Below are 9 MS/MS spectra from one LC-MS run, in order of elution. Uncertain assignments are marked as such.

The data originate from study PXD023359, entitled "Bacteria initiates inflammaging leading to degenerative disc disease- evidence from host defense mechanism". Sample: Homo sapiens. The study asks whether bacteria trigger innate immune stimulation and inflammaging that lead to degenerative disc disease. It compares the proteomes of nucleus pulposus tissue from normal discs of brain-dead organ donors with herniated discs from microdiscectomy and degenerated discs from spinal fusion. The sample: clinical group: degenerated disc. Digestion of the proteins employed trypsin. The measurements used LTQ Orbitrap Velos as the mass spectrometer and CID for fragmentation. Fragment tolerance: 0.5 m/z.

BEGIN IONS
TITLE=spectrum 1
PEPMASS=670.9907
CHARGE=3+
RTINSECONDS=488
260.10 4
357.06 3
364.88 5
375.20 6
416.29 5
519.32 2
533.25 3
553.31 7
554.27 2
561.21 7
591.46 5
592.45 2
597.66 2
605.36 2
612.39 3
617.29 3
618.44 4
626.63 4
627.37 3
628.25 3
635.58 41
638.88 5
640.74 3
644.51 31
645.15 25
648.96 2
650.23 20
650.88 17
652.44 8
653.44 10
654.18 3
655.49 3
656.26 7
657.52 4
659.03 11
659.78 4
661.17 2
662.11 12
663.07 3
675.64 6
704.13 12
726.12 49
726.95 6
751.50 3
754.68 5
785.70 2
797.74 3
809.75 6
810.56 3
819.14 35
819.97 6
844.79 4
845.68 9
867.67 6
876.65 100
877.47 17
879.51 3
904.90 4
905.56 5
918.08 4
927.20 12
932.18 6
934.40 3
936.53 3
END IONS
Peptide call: [Carbamidomethyl]-TTDWTPAGSTGQVVHGSPR (probable)
Modifications: carbamidomethylation on the N-terminus
Precursor mass error: -2.6 ppm
Matched intensity: 42%
Source protein: Cartilage intermediate layer protein 1 (CILP, O75339)
Location: 96-114
Order not shown by the fragments: T5-A7, G8-S9, G16-R19
Marked peaks: 260.10 -> b(2); 375.20 -> b(3); 416.29 -> y(4); 519.32 -> y(10)++; 553.31 -> y(5); 554.27 -> y(5) isotope; 561.21 -> b(4); 591.46 -> y(12)++; 652.44 -> y(6); 726.12 -> y(15)++; 751.50 -> y(7); 819.14 -> y(16)++; 876.65 -> y(17)++; 879.51 -> y(8); 927.20 -> y(18)++; 936.53 -> y(9)

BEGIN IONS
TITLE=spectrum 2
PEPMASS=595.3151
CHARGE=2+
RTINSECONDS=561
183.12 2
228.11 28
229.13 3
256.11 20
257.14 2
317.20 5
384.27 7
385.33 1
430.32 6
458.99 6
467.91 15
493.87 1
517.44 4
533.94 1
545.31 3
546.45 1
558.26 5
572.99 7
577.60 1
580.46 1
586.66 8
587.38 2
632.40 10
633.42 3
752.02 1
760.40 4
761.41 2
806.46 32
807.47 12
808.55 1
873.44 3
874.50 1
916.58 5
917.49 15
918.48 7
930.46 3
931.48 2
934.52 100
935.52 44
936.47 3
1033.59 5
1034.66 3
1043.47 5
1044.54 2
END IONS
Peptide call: [Carbamidomethyl]-VVQC[Propionamide]SDLGLK (likely)
Marked peaks: 228.11 -> a(2); 256.11 -> b(2); 317.20 -> y(3); 384.27 -> b(3); 385.33 -> b(3) isotope; 430.32 -> y(4); 467.91 -> y(8)++; 517.44 -> y(9)++; 545.31 -> y(5); 546.45 -> y(5) isotope; 558.26 -> b(4); 632.40 -> y(6); 633.42 -> y(6) isotope; 760.40 -> b(6); 761.41 -> b(6) isotope; 806.46 -> y(7); 807.47 -> y(7) isotope; 873.44 -> b(7); 874.50 -> b(7) isotope; 916.58 -> y(8)-H2O; 917.49 -> y(8)-NH3; 918.48 -> y(8)-NH3 isotope; 930.46 -> b(8); 931.48 -> b(8) isotope; 934.52 -> y(8); 935.52 -> y(8) isotope; 1033.59 -> y(9); 1034.66 -> y(9) isotope; 1043.47 -> b(9); 1044.54 -> b(9) isotope

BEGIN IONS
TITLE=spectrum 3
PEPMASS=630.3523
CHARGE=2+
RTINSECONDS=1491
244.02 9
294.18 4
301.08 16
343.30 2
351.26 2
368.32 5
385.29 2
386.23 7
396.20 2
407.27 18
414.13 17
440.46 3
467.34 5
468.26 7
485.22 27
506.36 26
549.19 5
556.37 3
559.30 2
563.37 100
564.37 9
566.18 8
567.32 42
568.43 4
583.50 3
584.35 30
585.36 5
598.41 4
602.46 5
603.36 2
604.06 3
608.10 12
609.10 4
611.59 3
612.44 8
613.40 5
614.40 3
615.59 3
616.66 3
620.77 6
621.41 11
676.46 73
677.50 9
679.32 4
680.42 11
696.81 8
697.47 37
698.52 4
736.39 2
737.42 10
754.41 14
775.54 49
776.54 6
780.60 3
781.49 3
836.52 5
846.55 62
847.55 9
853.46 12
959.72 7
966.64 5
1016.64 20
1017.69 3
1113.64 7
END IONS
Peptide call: [Carbamidomethyl]-ADGLAVIGVLM[Oxidation]K (possible); alternatively AD[Carbamidomethyl]GLAVIGVLM[Oxidation]K (unlikely)
The site of the modification is ambiguous.
Marked peaks, assuming the first: 244.02 -> b(2); 294.18 -> y(2); 301.08 -> b(3); 386.23 -> a(4); 396.20 -> b(4)-H2O; 407.27 -> y(3); 414.13 -> b(4); 467.34 -> b(5)-H2O; 485.22 -> b(5); 506.36 -> y(4); 556.37 -> a(6); 563.37 -> y(5); 564.37 -> y(5) isotope; 584.35 -> b(6); 585.36 -> b(6) isotope; 621.41 -> p-H2O++; 676.46 -> y(6); 677.50 -> y(6) isotope; 679.32 -> b(7)-H2O; 680.42 -> b(7)-NH3; 697.47 -> b(7); 698.52 -> b(7) isotope; 736.39 -> b(8)-H2O; 737.42 -> b(8)-NH3; 754.41 -> b(8); 775.54 -> y(7); 776.54 -> y(7) isotope; 846.55 -> y(8); 847.55 -> y(8) isotope; 853.46 -> b(9); 959.72 -> y(9); 966.64 -> b(10); 1016.64 -> y(10); 1017.69 -> y(10) isotope

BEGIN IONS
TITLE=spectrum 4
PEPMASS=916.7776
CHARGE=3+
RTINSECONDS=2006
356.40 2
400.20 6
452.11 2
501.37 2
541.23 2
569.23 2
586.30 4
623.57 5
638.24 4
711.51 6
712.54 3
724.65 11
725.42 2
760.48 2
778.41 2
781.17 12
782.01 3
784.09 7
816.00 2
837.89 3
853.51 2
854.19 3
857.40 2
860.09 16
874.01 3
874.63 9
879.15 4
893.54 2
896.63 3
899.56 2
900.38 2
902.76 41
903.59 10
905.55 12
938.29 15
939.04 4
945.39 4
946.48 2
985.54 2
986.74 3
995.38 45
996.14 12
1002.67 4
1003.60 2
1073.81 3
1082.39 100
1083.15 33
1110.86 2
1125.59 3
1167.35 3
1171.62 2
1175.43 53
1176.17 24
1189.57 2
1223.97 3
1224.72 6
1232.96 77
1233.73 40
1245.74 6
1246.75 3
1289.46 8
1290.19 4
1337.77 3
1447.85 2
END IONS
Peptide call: [Carbamidomethyl]-GGLDWC[Propionamide]NAGWLSDGSVQYPITKPR (likely)
Marked peaks: 356.40 -> y(6)++; 501.37 -> y(4); 586.30 -> b(5); 623.57 -> y(11)++; 711.51 -> y(6); 712.54 -> y(6) isotope; 724.65 -> y(13)++; 781.17 -> y(14)++ or b(14)++; 860.09 -> y(22)+++; 874.63 -> y(7); 902.76 -> y(16)++; 938.29 -> y(17)++ or b(17)++; 945.39 -> b(8); 946.48 -> b(8) isotope; 995.38 -> y(18)++; 1002.67 -> y(8); 1003.60 -> y(8) isotope; 1082.39 -> y(19)++; 1175.43 -> y(20)++ or b(21)++; 1232.96 -> y(21)++; 1245.74 -> y(11); 1246.75 -> y(11) isotope; 1289.46 -> y(22)++; 1447.85 -> y(13)

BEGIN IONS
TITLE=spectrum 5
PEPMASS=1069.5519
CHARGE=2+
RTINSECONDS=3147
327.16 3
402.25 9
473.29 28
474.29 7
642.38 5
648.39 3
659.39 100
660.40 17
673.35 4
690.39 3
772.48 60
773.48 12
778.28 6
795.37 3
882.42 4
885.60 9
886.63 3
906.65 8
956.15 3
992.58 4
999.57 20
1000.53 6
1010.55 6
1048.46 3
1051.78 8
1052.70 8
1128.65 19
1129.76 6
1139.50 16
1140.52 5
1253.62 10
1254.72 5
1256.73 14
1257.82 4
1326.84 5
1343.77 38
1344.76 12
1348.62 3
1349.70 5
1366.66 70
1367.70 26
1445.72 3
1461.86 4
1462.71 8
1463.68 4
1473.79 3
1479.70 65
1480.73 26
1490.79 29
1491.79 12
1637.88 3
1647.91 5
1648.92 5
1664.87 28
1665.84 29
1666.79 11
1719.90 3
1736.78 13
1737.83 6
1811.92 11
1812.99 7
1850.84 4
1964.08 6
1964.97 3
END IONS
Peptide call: [Carbamidomethyl]-LGVFC[Propionamide]FSQENIIWANLR (likely)
Marked peaks: 327.16 -> b(3); 402.25 -> y(3); 473.29 -> y(4); 474.29 -> b(4); 642.38 -> y(5)-NH3; 648.39 -> b(5); 659.39 -> y(5); 660.40 -> y(5) isotope; 772.48 -> y(6); 773.48 -> y(6) isotope; 795.37 -> b(6); 882.42 -> b(7); 885.60 -> y(7); 886.63 -> y(7) isotope; 906.65 -> y(14)++; 956.15 -> y(15)++; 992.58 -> b(8)-H2O; 999.57 -> y(8); 1000.53 -> y(8) isotope; 1010.55 -> b(8); 1128.65 -> y(9); 1129.76 -> y(9) isotope; 1139.50 -> b(9); 1140.52 -> b(9) isotope; 1253.62 -> b(10); 1254.72 -> b(10) isotope; 1256.73 -> y(10); 1257.82 -> y(10) isotope; 1326.84 -> y(11)-NH3; 1343.77 -> y(11); 1344.76 -> y(11) isotope; 1348.62 -> b(11)-H2O; 1349.70 -> b(11)-NH3; 1366.66 -> b(11); 1367.70 -> b(11) isotope; 1461.86 -> b(12)-H2O; 1462.71 -> b(12)-NH3; 1463.68 -> b(12)-NH3 isotope; 1473.79 -> y(12)-NH3; 1479.70 -> b(12); 1480.73 -> b(12) isotope; 1490.79 -> y(12); 1491.79 -> y(12) isotope; 1637.88 -> a(13); 1664.87 -> y(13); 1665.84 -> b(13); 1666.79 -> b(13) isotope; 1719.90 -> b(14)-NH3; 1736.78 -> b(14); 1737.83 -> b(14) isotope; 1811.92 -> y(14); 1812.99 -> y(14) isotope; 1850.84 -> b(15); 1964.08 -> b(16); 1964.97 -> b(16) isotope

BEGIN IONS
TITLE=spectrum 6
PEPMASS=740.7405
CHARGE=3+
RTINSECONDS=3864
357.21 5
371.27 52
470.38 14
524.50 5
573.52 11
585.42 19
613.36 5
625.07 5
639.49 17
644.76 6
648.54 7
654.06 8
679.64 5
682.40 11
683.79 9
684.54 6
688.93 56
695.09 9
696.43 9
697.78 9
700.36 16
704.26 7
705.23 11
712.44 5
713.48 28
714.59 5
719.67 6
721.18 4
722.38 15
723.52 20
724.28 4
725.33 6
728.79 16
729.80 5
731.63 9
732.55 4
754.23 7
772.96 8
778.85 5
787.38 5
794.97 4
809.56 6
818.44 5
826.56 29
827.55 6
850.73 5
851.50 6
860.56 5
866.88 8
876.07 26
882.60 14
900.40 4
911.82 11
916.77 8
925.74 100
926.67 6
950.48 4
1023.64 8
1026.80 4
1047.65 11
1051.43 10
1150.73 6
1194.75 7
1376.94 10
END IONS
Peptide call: [Carbamidomethyl]-VSNQTLSLFFTVLQDVPVR (possible)
Marked peaks: 371.27 -> y(3); 470.38 -> y(4); 524.50 -> b(9)++; 585.42 -> y(5); 639.49 -> b(11)-H2O++; 648.54 -> b(11)++; 682.40 -> b(6)-H2O; 688.93 -> b(12)-H2O++; 696.43 -> y(6)-NH3; 697.78 -> b(12)++; 700.36 -> b(6); 713.48 -> y(6); 714.59 -> y(6) isotope; 787.38 -> b(7); 818.44 -> b(14)++; 826.56 -> y(7); 827.55 -> y(7) isotope; 876.07 -> b(15)++; 882.60 -> b(8)-H2O; 925.74 -> b(16)++ or y(8); 1026.80 -> y(9); 1047.65 -> b(9); 1194.75 -> b(10)

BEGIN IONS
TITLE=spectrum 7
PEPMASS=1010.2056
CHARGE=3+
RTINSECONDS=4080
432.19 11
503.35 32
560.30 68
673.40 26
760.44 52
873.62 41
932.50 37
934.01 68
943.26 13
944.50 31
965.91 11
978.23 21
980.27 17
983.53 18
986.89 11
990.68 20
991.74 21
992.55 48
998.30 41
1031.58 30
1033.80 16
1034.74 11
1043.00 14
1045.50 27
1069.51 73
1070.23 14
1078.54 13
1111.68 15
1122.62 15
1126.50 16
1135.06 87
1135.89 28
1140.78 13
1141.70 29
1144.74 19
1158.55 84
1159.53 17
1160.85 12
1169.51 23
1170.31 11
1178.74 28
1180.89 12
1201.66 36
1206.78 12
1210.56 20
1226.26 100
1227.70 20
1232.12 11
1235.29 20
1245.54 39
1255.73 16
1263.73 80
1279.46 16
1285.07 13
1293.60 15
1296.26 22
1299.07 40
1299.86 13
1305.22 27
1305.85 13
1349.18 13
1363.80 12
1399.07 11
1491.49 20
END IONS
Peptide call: [Carbamidomethyl]-SSTSPTTNVLLSPLSVATALSALSLGAEQR (likely)
Marked peaks: 432.19 -> y(3); 503.35 -> y(4); 560.30 -> y(5); 673.40 -> y(6); 760.44 -> y(7); 873.62 -> y(8); 932.50 -> b(9); 934.01 -> b(19)-H2O++; 943.26 -> b(19)++; 944.50 -> y(9); 990.68 -> b(20)-H2O++; 992.55 -> y(20)++; 1031.58 -> y(10); 1043.00 -> b(21)++; 1045.50 -> b(10); 1069.51 -> b(22)-H2O++; 1078.54 -> b(22)++; 1135.06 -> b(23)++; 1141.70 -> b(11)-NH3; 1144.74 -> y(11); 1158.55 -> b(11); 1159.53 -> b(11) isotope; 1178.74 -> b(24)++; 1226.26 -> b(25)-H2O++; 1227.70 -> b(12)-H2O; 1235.29 -> b(25)++; 1245.54 -> b(12); 1263.73 -> b(26)++; 1296.26 -> y(26)-H2O++; 1299.07 -> b(27)++; 1305.22 -> y(26)++; 1349.18 -> y(27)++; 1363.80 -> b(28)++

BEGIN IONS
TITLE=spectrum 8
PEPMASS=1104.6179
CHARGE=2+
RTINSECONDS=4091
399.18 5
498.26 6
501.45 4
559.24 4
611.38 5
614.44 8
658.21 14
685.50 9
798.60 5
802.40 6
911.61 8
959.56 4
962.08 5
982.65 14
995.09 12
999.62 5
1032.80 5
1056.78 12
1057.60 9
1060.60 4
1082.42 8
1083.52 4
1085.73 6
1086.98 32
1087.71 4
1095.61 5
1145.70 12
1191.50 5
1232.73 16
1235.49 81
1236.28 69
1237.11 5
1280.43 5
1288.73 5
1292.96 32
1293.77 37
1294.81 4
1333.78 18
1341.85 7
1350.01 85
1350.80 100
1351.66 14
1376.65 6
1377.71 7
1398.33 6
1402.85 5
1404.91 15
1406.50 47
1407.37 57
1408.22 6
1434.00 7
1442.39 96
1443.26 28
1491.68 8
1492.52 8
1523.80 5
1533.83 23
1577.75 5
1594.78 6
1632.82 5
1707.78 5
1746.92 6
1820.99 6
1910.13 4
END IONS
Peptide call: [Carbamidomethyl]-QLYNVEATSYALLALLQLK (unlikely)
Marked peaks: 501.45 -> y(4); 559.24 -> b(4)-NH3; 614.44 -> y(5); 658.21 -> b(5)-NH3; 685.50 -> y(6); 798.60 -> y(7); 911.61 -> y(8); 959.56 -> b(8)-NH3; 982.65 -> y(9); 1095.61 -> p-H2O++; 1145.70 -> y(10); 1232.73 -> y(11); 1333.78 -> y(12); 1404.91 -> y(13); 1523.80 -> b(13); 1533.83 -> y(14); 1577.75 -> b(14)-NH3; 1594.78 -> b(14); 1632.82 -> y(15); 1707.78 -> b(15); 1746.92 -> y(16); 1820.99 -> b(16); 1910.13 -> y(17)

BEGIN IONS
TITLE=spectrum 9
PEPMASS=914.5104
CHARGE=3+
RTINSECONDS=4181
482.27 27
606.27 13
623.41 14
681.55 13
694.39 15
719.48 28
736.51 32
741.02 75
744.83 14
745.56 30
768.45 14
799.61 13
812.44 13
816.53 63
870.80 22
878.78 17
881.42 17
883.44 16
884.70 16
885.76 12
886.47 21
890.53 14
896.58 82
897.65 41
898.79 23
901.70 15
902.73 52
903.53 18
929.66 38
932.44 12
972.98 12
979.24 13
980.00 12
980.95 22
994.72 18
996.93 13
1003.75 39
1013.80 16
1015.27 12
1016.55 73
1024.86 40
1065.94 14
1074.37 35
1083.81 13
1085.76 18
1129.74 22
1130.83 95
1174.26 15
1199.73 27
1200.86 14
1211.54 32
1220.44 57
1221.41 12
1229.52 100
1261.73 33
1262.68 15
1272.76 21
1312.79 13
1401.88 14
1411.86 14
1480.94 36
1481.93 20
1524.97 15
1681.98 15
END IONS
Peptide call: [Carbamidomethyl]-LNPGALLPVLTDPALNDLYVISTFK (unlikely)
Marked peaks: 482.27 -> y(4); 623.41 -> b(6); 694.39 -> y(6); 719.48 -> b(7)-NH3; 736.51 -> b(7); 741.02 -> y(13)++; 816.53 -> b(8)-NH3; 886.47 -> b(17)++; 932.44 -> b(9); 994.72 -> y(18)-H2O++; 1003.75 -> y(18)++; 1024.86 -> b(19)++; 1074.37 -> b(20)++; 1085.76 -> y(9); 1129.74 -> b(11)-NH3; 1130.83 -> b(21)++; 1174.26 -> b(22)++; 1199.73 -> y(10); 1200.86 -> y(10) isotope; 1229.52 -> y(23)++; 1261.73 -> b(12); 1262.68 -> b(12) isotope; 1312.79 -> y(11); 1411.86 -> b(14)-H2O; 1480.94 -> y(13); 1481.93 -> y(13) isotope; 1524.97 -> b(15)-H2O